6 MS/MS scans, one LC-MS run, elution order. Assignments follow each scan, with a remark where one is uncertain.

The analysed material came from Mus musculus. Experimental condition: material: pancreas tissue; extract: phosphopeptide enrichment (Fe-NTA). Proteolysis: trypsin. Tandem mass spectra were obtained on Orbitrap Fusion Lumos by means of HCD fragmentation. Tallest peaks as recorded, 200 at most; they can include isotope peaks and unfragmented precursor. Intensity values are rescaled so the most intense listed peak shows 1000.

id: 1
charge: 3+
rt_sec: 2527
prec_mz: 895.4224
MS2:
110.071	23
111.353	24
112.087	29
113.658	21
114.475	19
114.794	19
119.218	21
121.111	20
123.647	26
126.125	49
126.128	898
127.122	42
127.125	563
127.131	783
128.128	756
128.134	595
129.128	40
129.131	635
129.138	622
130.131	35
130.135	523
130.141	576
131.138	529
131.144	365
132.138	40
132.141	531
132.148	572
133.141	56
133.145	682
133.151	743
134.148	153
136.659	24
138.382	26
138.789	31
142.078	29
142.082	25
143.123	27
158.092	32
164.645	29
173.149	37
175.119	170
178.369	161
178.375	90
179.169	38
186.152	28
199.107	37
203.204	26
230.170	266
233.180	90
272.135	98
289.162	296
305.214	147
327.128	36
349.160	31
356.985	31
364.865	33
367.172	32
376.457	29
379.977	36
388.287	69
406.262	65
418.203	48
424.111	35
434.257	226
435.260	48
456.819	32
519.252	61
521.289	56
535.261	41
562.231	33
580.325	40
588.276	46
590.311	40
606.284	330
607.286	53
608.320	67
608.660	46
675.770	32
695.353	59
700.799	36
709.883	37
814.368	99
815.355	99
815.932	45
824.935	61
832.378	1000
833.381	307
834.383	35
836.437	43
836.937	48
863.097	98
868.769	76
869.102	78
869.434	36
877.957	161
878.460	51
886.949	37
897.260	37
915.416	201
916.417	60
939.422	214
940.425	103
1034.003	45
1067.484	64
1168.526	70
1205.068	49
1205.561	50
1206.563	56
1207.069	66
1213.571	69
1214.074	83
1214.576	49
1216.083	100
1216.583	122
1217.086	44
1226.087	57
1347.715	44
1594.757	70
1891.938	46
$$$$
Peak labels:
112.09	R-NH3 immonium
126.13	reporter
126.13	reporter
127.12	reporter
127.13	reporter
127.13	reporter
128.13	reporter
128.13	reporter
129.13	reporter
129.13	reporter
129.14	reporter
130.13	reporter
130.14	reporter
130.14	reporter
131.14	reporter
131.14	reporter
132.14	reporter
132.14	reporter
132.15	reporter
133.14	reporter
133.15	reporter
133.15	reporter
134.15	reporter
158.09	y1-NH3
175.12	y1
272.14	y2-NH3
289.16	y2
305.21	tag ion
406.26	a1
418.20	y3
434.26	b1
435.26	b1 13C
519.25	y4
521.29	b2
580.33	a3
588.28	y5-H2O
590.31	b3-H2O
606.28	y5
607.29	y5 13C
608.32	b3
695.35	b4
709.88	y10-H3PO4++
814.37	y7-H2O
815.36	y7-NH3
832.38	y7
833.38	y7 13C
834.38	y7 13C2
836.44	b10++
836.94	b10++ 13C
877.96	b11-H3PO4++
878.46	b11-H3PO4++ 13C
915.42	y8-H3PO4
916.42	y8-H3PO4 13C
939.42	b6
940.43	b6 13C
1067.48	b7
1168.53	b8
1347.72	y9-H3PO4
1891.94	y14-H3PO4
Shortlist: {"[TMTpro]-ESSSEDQTAK[TMTpro]T[Phospho]PESTENR": "almost certain"}
PTMs: a TMTpro tag on the N-terminus, a TMTpro tag on K10 and phosphorylation on T11
Cleavages seen: 14 of 17
Protein's organism: Mus musculus

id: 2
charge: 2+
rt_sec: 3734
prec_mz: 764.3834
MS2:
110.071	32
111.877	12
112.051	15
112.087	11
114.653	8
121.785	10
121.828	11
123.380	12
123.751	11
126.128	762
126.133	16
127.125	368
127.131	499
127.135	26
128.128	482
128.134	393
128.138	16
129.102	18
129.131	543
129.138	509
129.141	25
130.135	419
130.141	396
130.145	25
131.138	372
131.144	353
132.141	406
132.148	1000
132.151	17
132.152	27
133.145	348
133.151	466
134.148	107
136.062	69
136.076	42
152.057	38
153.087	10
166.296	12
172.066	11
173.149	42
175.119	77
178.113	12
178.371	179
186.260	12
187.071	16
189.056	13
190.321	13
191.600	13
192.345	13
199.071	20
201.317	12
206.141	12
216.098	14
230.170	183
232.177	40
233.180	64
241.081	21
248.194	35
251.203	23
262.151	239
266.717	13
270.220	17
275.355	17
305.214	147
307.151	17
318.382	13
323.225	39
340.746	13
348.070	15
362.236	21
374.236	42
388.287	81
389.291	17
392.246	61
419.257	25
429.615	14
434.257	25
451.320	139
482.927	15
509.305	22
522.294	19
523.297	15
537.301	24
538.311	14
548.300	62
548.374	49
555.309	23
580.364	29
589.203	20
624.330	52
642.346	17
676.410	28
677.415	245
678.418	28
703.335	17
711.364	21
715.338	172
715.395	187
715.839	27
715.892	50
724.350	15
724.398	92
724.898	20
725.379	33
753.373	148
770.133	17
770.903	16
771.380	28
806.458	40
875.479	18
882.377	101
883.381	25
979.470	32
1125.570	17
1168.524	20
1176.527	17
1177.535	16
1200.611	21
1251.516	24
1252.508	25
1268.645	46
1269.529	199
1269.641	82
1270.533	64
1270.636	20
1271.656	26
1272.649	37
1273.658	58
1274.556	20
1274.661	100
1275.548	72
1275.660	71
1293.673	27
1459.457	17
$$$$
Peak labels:
126.13	reporter
126.13	reporter
127.13	reporter
127.13	reporter
127.14	reporter
128.13	reporter
128.13	reporter
128.14	reporter
129.13	reporter
129.14	reporter
129.14	reporter
130.14	reporter
130.14	reporter
130.15	reporter
131.14	reporter
131.14	reporter
132.14	reporter
132.15	reporter
132.15	reporter
132.15	reporter
133.15	reporter
133.15	reporter
134.15	reporter
136.08	Y immonium
305.21	tag ion
392.25	b1
451.32	y1
537.30	b2-H2O
555.31	b2
580.36	y2
624.33	b3-H3PO4
677.42	y3
678.42	y3 13C
715.40	parent-H3PO4++
715.89	parent-H3PO4++ 13C
753.37	b4-H3PO4
806.46	y4
875.48	y5-H3PO4
979.47	b6-H3PO4
Shortlist: {"[TMTpro]-SYS[Phospho]EPEK[TMTpro]": "almost certain"}
PTMs: a TMTpro tag on the N-terminus, phosphorylation on S3 and a TMTpro tag on K7
Cleavages seen: 6 of 6

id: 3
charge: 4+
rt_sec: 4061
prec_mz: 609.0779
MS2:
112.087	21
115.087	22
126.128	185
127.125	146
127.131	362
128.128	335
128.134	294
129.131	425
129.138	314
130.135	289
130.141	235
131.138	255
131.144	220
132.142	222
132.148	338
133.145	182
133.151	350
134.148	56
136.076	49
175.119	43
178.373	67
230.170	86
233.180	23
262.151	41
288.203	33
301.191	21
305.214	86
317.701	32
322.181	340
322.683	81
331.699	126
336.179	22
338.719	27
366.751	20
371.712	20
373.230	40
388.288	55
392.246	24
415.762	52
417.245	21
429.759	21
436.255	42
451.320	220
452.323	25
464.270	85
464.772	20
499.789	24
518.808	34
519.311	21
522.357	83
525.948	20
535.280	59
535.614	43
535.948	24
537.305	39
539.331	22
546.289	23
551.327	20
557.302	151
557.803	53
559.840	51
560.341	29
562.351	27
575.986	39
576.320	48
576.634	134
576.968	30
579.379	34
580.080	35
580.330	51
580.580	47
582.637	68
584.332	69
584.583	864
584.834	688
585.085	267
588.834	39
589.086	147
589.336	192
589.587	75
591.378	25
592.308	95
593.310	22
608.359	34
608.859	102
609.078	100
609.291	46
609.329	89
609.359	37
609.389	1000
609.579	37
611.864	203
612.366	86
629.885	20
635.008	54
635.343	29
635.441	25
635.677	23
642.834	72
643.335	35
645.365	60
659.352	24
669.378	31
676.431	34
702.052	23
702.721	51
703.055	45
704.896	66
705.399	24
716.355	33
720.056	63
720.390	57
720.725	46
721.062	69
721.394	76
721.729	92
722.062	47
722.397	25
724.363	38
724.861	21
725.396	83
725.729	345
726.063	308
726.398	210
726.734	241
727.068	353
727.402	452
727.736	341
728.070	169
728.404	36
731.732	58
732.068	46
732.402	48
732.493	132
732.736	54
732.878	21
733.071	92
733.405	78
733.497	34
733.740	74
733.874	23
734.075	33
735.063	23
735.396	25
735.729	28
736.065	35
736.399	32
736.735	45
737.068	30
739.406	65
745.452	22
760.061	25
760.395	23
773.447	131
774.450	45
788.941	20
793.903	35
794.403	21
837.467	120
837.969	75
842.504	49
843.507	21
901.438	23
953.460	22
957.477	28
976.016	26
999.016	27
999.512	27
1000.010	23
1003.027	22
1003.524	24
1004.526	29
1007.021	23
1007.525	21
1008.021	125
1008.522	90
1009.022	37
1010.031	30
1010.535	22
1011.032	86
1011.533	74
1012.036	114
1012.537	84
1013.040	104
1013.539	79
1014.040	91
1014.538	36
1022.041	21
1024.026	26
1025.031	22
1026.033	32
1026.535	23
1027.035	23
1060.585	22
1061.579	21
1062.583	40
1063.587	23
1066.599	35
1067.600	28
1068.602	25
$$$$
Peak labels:
112.09	R-NH3 immonium
126.13	reporter
127.13	reporter
127.13	reporter
128.13	reporter
128.13	reporter
129.13	reporter
129.14	reporter
130.14	reporter
130.14	reporter
131.14	reporter
131.14	reporter
132.14	reporter
132.15	reporter
133.15	reporter
133.15	reporter
134.15	reporter
136.08	Y immonium
305.21	tag ion
331.70	b3++
366.75	y4++
371.71	b4-NH3++
392.25	b1
429.76	b5++
451.32	y1
452.32	y1 13C
464.27	b6-H3PO4++
464.77	b6-H3PO4++ 13C
499.79	b7-H3PO4++
522.36	y2
557.30	b8-H3PO4++
557.80	b8-H3PO4++ 13C
584.58	parent-H3PO4++++
584.83	parent-H3PO4++++ 13C
585.09	parent-H3PO4++++ 13C2
609.08	parent++++
609.33	parent++++ 13C
609.58	parent++++ 13C2
611.86	y8++
612.37	y8++ 13C
635.44	y3
642.83	b10-H3PO4++
643.34	b10-H3PO4++ 13C
645.37	b3-NH3
669.38	y9++
704.90	y10++
705.40	y10++ 13C
724.36	b11-H3PO4++
724.86	b11-H3PO4++ 13C
732.49	y4
739.41	y11-H3PO4++
788.94	y12-H3PO4++
837.47	y13-H3PO4++
837.97	y13-H3PO4++ 13C
Shortlist: {"[TMTpro]-SNRPVS[Phospho]ADGNYRPLAK[TMTpro]": "almost certain"}
PTMs: a TMTpro tag on the N-terminus, phosphorylation on S6 and a TMTpro tag on K16
Cleavages seen: 10 of 15
Protein's organism: Mus musculus

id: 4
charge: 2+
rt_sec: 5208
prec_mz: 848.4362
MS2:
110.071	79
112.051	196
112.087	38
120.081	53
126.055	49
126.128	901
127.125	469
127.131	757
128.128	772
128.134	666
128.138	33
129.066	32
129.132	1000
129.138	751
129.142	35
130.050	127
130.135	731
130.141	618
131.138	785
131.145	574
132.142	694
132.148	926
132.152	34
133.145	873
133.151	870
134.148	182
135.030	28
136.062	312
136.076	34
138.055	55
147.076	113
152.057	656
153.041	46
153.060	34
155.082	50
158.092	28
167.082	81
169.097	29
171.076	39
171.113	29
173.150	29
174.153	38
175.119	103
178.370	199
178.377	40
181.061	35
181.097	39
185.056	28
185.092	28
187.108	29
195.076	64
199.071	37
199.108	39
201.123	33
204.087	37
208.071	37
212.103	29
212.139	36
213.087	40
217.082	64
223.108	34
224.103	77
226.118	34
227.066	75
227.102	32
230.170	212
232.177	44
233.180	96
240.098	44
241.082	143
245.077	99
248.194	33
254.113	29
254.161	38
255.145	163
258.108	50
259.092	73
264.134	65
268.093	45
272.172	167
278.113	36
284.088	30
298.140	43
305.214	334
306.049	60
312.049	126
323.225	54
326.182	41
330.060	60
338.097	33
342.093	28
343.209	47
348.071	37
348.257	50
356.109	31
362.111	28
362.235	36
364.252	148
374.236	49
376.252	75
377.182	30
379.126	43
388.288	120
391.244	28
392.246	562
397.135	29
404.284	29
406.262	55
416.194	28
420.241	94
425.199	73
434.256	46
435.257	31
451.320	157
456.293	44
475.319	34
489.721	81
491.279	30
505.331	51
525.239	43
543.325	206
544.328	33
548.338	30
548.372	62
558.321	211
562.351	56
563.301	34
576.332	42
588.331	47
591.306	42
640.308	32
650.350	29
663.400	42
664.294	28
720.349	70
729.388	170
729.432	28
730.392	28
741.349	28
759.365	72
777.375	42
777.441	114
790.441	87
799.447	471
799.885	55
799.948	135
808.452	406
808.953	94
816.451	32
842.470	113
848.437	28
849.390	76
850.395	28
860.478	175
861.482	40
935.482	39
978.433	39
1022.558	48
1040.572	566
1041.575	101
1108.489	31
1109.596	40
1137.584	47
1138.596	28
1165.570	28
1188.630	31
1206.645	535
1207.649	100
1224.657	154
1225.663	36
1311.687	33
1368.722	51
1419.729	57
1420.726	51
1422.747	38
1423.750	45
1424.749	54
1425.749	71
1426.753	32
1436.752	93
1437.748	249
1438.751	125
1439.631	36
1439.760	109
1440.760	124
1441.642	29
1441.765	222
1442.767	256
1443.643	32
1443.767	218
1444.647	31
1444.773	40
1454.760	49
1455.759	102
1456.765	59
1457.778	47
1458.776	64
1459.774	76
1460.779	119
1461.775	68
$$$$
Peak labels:
112.09	R-NH3 immonium
126.13	reporter
127.13	reporter
127.13	reporter
128.13	reporter
128.13	reporter
128.14	reporter
129.13	reporter
129.14	reporter
129.14	reporter
130.14	reporter
130.14	reporter
131.14	reporter
131.15	reporter
132.14	reporter
132.15	reporter
132.15	reporter
133.15	reporter
133.15	reporter
134.15	reporter
158.09	y1-NH3
175.12	y1
254.16	y2-H2O
255.15	y2-NH3
272.17	y2
305.21	tag ion
326.18	y3-NH3
343.21	y3
362.11	int PS[Phospho]P
364.25	a1
392.25	b1
456.29	y4
543.33	y5
544.33	y5 13C
558.32	b3-H3PO4
729.39	y7
730.39	y7 13C
799.45	parent-H3PO4++
799.95	parent-H3PO4++ 13C
842.47	y8
848.44	parent++
1022.56	y10-H2O
1040.57	y10
1041.58	y10 13C
1109.60	y11-H3PO4
1206.65	y12-H3PO4
1207.65	y12-H3PO4 13C
Shortlist: {"[TMTpro]-SPS[Phospho]PTLGESLAPR": "highly likely"}
PTMs: a TMTpro tag on the N-terminus and phosphorylation on S3
Cleavages seen: 9 of 12
Protein's organism: Mus musculus

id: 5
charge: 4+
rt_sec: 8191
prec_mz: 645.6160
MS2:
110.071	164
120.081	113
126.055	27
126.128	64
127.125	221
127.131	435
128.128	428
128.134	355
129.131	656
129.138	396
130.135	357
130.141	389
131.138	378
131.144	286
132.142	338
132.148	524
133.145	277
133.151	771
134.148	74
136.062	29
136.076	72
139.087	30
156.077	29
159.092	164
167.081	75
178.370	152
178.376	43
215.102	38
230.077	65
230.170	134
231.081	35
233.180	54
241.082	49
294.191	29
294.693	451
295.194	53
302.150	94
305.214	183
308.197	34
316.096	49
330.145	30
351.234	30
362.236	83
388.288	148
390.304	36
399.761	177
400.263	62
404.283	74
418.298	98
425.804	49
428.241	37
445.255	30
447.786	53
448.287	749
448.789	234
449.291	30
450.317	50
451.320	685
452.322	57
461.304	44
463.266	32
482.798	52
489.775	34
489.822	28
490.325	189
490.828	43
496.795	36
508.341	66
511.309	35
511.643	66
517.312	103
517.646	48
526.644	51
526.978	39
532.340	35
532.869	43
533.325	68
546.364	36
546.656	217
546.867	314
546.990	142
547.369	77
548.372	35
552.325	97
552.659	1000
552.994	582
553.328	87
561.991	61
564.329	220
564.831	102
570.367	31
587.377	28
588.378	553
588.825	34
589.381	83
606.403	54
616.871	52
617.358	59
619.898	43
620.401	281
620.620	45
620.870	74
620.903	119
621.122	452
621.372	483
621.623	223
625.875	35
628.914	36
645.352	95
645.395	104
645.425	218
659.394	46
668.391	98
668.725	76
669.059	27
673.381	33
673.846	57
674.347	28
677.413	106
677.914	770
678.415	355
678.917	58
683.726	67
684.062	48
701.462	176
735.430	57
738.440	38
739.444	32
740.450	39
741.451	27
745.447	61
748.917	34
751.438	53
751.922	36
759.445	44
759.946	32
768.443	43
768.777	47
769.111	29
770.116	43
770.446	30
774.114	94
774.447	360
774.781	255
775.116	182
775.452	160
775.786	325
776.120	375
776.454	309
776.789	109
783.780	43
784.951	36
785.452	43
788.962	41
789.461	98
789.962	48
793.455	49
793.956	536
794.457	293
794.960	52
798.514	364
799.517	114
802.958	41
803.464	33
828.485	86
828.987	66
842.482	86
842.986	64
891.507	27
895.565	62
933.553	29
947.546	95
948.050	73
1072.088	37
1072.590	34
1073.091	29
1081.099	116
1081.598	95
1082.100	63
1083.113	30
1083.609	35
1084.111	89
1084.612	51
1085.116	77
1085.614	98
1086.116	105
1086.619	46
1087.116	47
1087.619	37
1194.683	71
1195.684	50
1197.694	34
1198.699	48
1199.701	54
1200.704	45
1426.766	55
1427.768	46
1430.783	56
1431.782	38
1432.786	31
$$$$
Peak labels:
110.07	H immonium
120.08	F immonium
126.13	reporter
127.13	reporter
127.13	reporter
128.13	reporter
128.13	reporter
129.13	reporter
129.14	reporter
130.14	reporter
130.14	reporter
131.14	reporter
131.14	reporter
132.14	reporter
132.15	reporter
133.15	reporter
133.15	reporter
134.15	reporter
136.08	Y immonium
294.69	y2++
295.19	y2++ 13C
305.21	tag ion
308.20	int PPL
351.23	y3++
390.30	a1
399.76	y4++
400.26	y4++ 13C
418.30	b1
425.80	b2++
445.26	int PPLH
448.29	y5++
448.79	y5++ 13C
449.29	y5++ 13C2
451.32	y1
452.32	y1 13C
482.80	y6-H3PO4++
490.33	b3++
490.83	b3++ 13C
546.87	b4++
547.37	b4++ 13C
564.33	y7-H3PO4++
564.83	y7-H3PO4++ 13C
570.37	y2-H2O
588.38	y2
589.38	y2 13C
620.40	b5++
620.90	b5++ 13C
621.12	parent-H3PO4++++
621.37	parent-H3PO4++++ 13C
621.62	parent-H3PO4++++ 13C2
677.91	b6++
678.42	b6++ 13C
678.92	b6++ 13C2
701.46	y3
751.92	y10-H3PO4++
759.45	b7++
759.95	b7++ 13C
793.96	b8-H3PO4++
794.46	b8-H3PO4++ 13C
794.96	b8-H3PO4++ 13C2
798.51	y4
799.52	y4 13C
842.48	b9-H3PO4++
842.99	b9-H3PO4++ 13C
895.57	y5
947.55	b11-H3PO4++
948.05	b11-H3PO4++ 13C
Shortlist: {"[TMTpro]-LK[TMTpro]ELFDYS[Phospho]PPLHK[TMTpro]": "almost certain"}
PTMs: a TMTpro tag on the N-terminus, a TMTpro tag on K2, phosphorylation on S8 and a TMTpro tag on K13
Cleavages seen: 12 of 12
Protein's organism: Mus musculus

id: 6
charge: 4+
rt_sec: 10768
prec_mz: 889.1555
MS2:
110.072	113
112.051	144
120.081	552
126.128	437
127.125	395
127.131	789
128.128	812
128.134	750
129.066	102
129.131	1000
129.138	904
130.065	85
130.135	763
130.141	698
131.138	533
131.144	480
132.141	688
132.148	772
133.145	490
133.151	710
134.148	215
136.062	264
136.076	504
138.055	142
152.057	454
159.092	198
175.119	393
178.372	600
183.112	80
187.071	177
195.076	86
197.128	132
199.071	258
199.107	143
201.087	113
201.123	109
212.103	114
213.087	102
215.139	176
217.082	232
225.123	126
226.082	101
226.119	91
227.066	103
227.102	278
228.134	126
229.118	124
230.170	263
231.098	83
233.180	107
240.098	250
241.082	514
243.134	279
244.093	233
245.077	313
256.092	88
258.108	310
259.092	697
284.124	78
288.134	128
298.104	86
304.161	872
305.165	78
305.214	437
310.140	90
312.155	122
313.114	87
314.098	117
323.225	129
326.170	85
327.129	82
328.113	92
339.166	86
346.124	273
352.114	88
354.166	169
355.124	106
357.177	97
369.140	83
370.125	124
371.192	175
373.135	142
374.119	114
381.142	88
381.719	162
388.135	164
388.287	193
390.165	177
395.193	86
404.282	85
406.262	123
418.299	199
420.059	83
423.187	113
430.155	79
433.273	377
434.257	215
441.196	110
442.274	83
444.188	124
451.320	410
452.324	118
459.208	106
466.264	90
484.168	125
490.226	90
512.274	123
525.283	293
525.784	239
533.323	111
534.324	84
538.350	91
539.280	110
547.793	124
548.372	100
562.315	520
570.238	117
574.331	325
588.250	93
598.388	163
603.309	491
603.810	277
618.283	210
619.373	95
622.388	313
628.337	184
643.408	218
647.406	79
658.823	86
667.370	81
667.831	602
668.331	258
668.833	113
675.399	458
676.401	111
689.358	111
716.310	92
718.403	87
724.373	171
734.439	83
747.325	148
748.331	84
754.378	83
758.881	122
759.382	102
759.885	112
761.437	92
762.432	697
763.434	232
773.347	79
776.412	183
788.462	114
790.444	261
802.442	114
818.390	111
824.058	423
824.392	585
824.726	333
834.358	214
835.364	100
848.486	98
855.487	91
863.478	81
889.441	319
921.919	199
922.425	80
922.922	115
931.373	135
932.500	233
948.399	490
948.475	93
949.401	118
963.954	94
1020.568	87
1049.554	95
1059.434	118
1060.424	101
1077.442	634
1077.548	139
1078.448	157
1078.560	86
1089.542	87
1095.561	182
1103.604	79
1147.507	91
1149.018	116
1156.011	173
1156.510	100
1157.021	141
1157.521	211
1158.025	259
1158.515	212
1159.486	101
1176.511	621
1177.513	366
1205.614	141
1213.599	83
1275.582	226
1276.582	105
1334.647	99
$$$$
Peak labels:
126.13	reporter
127.13	reporter
127.13	reporter
128.13	reporter
128.13	reporter
129.13	reporter
129.14	reporter
130.14	reporter
130.14	reporter
131.14	reporter
131.14	reporter
132.14	reporter
132.15	reporter
133.15	reporter
133.15	reporter
134.15	reporter
136.08	Y immonium
175.12	y1
304.16	y2
305.17	y2 13C
305.21	tag ion
328.11	int SEE-H2O
339.17	int EQV-H2O
346.12	int SEE
357.18	int EQV
371.19	int QEL
433.27	b1
459.21	int ELSE
490.23	y4
562.32	b2
618.28	y5
647.41	a3
675.40	b3
676.40	b3 13C
734.44	a4
747.33	y6
748.33	y6 13C
762.43	b4
763.43	b4 13C
834.36	y7
835.36	y7 13C
931.37	y8-NH3
932.50	b6-H3PO4
948.40	y8
949.40	y8 13C
1059.43	y9-H2O
1060.42	y9-NH3
1077.44	y9
1078.45	y9 13C
1095.56	b7-H3PO4
1159.49	y10-NH3
1176.51	y10
1177.51	y10 13C
1275.58	y11
1276.58	y11 13C
Shortlist: {"[TMTpro]-QELST[Phospho]SYQELSEELEQVVENSEQADER": "about even", "[TMTpro]-QELSTS[Phospho]YQELSEELEQVVENSEQADER": "less likely", "[TMTpro]-QELSTSYQELS[Phospho]EELEQVVENSEQADER": "less likely", "[TMTpro]-QELSTSY[Phospho]QELSEELEQVVENSEQADER": "less likely"}
Protein's organism: Mus musculus